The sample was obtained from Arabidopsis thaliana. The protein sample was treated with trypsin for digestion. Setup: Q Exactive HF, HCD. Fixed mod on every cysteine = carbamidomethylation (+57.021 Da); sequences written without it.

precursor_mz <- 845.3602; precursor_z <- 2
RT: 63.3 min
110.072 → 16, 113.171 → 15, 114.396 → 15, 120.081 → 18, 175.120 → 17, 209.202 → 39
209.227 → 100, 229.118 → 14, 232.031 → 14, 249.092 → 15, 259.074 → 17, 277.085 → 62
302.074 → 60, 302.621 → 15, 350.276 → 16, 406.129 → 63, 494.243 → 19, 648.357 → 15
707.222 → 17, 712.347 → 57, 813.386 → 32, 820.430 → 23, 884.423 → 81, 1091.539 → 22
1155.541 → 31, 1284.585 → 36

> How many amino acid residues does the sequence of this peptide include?
Number of residues: 15.

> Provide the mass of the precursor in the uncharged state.
1688.706 Da, the result of (m/z minus 1.00728) times 2.

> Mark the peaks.
y1	175.120
y4	494.243
y6	712.347
y7	813.386
y8	884.423
y11	1155.541
y12	1284.585
b2	277.085
b3	406.129
b6	707.222
y8-CH4SO	820.430
b2-H2O	259.074
a2	249.092
imm F	120.081

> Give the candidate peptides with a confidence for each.
M[+15.9949]EEEGDVATAFTM[+15.9949]AR
Conf.: almost certain

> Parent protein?
Ribose-phosphate pyrophosphokinase 4 (PRS4, Q680A5), residues 125 to 139 (shared; other genes: 2).

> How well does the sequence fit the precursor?
The mass error is +2.2 ppm, as the calculated m/z is 845.3584.

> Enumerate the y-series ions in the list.
y1, y4, y6, y7, y8, y11 and y12.

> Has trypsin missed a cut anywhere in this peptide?
No missed sites.